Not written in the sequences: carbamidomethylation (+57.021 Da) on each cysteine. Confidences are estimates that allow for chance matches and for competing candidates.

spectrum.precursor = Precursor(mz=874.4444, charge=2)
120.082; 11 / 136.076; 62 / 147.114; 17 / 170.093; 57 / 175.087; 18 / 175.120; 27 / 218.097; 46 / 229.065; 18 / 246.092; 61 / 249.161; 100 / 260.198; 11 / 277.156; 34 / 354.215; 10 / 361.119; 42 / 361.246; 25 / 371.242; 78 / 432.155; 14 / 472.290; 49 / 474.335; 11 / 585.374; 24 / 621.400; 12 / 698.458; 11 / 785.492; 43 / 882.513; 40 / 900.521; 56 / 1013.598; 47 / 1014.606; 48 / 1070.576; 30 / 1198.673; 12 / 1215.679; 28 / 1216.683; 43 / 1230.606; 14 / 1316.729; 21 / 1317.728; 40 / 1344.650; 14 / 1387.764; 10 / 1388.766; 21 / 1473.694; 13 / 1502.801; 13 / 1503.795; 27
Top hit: NMDATW[Oxidation]LDSLLTPVR, 90%
Elemental formula: C76H122N20O25S | Mass error: +7.5 ppm | Neutral mass: 1746.874 Da | Order not fixed by the main ion series: N1-M2, P13-V14
Peaks accounted for:
371.242: y3
246.092: b2
900.521: y8
472.290: y4
1014.606: y9 M+1
1013.598: y9
218.097: a2
785.492: y7
361.119: b3
882.513: y8-H2O
1215.679: y10
175.120: y1
585.374: y5
1316.729: y11
229.065: b2-NH3
432.155: b4
1502.801: y13
698.458: y6
354.215: y3-NH3
1387.764: y12

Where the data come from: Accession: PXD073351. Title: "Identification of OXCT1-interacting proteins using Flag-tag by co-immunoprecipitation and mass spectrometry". This sample is of Homo sapiens origin. Cleaved with trypsin. Data were collected with HCD fragmentation on Q Exactive HF-X.